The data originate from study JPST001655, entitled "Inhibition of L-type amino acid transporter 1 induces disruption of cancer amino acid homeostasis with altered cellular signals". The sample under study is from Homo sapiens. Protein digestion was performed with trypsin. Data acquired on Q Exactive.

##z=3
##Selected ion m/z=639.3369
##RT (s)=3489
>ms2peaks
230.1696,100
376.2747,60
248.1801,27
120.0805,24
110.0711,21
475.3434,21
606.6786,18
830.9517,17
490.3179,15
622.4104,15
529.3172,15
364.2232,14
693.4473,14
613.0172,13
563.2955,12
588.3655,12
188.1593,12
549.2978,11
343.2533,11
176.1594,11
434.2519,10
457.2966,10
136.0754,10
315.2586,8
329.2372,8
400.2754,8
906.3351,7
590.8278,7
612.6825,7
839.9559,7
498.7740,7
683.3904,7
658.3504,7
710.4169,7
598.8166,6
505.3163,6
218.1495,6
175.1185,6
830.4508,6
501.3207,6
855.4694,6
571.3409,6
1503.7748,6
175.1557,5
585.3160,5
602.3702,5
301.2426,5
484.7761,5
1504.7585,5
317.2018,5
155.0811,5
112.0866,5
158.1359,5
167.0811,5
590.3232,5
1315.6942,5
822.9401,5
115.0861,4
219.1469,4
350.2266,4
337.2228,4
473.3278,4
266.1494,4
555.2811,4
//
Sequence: [TMT6plex]-INNRAS[Phospho]EEAFVK[TMT6plex] (confident)
Modifications: a TMT 6/10/11-plex tag on the N-terminus, phosphorylation on S6 and a TMT 6/10/11-plex tag on K12
Monoisotopic mass: 1914.9970 Da
Explained intensity: 49%
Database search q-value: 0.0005
Source protein: Isoform Non-brain of Clathrin light chain B (CLTB, P09497-2)
Taxon: Homo sapiens
Observed mass: 1914.989 Da
Order not shown by the fragments: A5-E8
Ions assigned:
112.0866,imm R-NH3
120.0805,imm F
230.1696,whole tag
315.2586,a(1)
343.2533,b(1)
364.2232,b(4)++
376.2747,y(1)
434.2519,b(6)-H3PO4++
457.2966,b(2)
475.3434,y(2)
498.7740,b(7)-H3PO4++
563.2955,b(8)-H3PO4++
571.3409,b(3)
598.8166,b(9)-H3PO4++
606.6786,parent-H3PO4+++
622.4104,y(3)
693.4473,y(4)
710.4169,b(4)-NH3